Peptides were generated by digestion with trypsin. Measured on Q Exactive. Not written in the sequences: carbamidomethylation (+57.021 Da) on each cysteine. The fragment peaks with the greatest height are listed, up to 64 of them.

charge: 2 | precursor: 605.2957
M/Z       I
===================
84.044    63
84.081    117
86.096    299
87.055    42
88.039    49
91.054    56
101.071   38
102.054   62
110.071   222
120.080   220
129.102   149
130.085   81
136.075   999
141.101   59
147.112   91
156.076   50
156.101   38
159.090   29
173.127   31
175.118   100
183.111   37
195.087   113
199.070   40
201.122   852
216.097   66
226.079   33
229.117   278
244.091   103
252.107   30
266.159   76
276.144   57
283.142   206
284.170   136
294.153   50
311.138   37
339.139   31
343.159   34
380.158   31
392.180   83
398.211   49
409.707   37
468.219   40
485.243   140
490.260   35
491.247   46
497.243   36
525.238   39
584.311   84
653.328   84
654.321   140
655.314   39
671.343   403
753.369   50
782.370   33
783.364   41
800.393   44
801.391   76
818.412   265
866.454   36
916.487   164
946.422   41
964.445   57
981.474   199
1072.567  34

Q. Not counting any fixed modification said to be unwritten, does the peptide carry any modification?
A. The answer is no.

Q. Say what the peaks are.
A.
147.112: y(1) +K
284.170: y(2) +H
398.211: y(3) +N
485.243: y(4) +S
584.311: y(5) +V
671.343: y(6) +S
818.412: y(7) +F
409.707: y(7) 2+
981.474: y(8) +Y
229.117: b(2) +DI
392.180: b(3) +Y
129.102: y(1)-H2O
130.085: y(1)-NH3
266.159: y(2)-H2O
468.219: y(4)-NH3
653.328: y(6)-H2O
654.321: y(6)-NH3
800.393: y(7)-H2O
801.391: y(7)-NH3
964.445: y(8)-NH3
88.039: a(1)
201.122: a(2)
252.107: int. NH
283.142: int. YF-CO
311.138: int. YF
339.139: int. SNH
84.081: imm. K-NH3
86.096: imm. L/I
87.055: imm. N
110.071: imm. H
120.080: imm. F
136.075: imm. Y

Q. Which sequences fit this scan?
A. DIYFSVSNHK, probability 0.99

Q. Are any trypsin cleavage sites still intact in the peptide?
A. No, none.

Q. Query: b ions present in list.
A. b2 and b3.

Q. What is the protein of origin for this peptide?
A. PDIA3 (MEDL_19189, A0A8S3RA87), residues 762 to 771.

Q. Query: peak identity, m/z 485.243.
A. That peak, m/z 485.243, is y(4): the last 4 residues (SNHK), charge 1+.